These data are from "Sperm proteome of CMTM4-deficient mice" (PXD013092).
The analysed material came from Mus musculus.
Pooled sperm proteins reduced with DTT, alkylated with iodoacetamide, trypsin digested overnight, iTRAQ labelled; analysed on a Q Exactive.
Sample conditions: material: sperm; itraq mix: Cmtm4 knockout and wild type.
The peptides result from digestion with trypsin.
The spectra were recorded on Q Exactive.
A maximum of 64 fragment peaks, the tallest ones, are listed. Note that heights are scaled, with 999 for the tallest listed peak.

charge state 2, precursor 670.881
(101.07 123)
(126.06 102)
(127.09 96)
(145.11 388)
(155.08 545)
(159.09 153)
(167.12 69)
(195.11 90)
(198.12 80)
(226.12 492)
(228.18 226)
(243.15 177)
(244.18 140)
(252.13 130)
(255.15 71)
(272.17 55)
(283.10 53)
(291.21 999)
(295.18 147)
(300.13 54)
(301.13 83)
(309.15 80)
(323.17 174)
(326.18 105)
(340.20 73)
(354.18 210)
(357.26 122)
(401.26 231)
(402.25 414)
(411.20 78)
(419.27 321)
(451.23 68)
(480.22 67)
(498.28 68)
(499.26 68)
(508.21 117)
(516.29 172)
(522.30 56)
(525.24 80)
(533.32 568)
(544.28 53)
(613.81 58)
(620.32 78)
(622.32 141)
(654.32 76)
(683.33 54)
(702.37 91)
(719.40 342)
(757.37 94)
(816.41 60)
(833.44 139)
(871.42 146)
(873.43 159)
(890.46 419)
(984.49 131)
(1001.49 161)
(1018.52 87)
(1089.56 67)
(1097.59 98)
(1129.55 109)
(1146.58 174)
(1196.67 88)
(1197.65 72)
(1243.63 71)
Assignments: y2 at 272.17 | y5 at 620.32 | y6 at 757.37 | y7 at 871.42 | y8 at 984.49 | y9 at 1097.59 | b1 at 244.18 | b2 at 357.26 | y2-NH3 at 255.15 | imm Q at 101.07 | whole tag at 145.11
Suggested sequence: (+144.10)-VIINHGYQPR
Confidence: good, 90%
Lower-ranked matches: none
Modifications: an iTRAQ 4-plex tag on the N-terminus
Molecular formula: C58[13C]3H97N18[15N]O15
Backbone bonds with an ion: 6 of 9
Source protein: Probable threonine protease PRSS50 (Prss50, Q8BLH5)
Location: 240-249
Measured neutral mass: 1339.747 Da
Residues whose order the peaks leave open: G6-Q8, P9-R10